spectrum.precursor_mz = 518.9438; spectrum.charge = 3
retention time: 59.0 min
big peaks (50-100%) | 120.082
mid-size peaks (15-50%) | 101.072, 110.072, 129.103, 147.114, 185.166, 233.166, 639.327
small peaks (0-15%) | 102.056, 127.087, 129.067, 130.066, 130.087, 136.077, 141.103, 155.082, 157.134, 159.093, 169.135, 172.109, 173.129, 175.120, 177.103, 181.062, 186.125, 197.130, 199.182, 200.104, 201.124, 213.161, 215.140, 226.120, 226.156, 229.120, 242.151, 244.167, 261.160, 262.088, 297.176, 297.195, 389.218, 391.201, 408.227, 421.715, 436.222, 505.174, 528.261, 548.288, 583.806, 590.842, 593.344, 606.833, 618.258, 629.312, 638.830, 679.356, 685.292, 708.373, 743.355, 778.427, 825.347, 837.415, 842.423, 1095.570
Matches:
#1 FLQAGPVVNTHM[Oxidation]PK (confidence 0.99)
Modified residues: oxidation on M12
Elemental formula: C70H111N19O19S
Bond coverage: 10 of 13
Protein's organism: Homo sapiens
Measured neutral mass: 1553.810 Da
Order not shown by the fragments: F1-L2, G5-V7
Peak assignments: y1 147.114, y2 244.167, y3 391.201, y4 528.261, y5 629.312, y6 743.355, y7 842.423, y7++ 421.715, y10 1095.570, y10++ 548.288, y11++ 583.806, b2 261.160, b3 389.218, y1-H2O 129.103, y1-NH3 130.087, y2-H2O 226.156, y6-CH4SO 679.356, y7-CH4SO 778.427, y12-H2O++ 638.830, y12-NH3++ 639.327, a2 233.166, int(GP-CO) 127.087, int(AG) 129.067, int(GP) 155.082, int(PV-CO) 169.135, int(QA-CO) 172.109, int(PV) 197.130, int(QA) 200.104, int(AGP) 226.120, int(LQ) 242.151, imm Q 101.072, imm H 110.072, imm F 120.082

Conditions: Source species: Homo sapiens. Experimental condition: material: saliva; clinical group: healthy; fraction: 4. The method of fragmentation was HCD.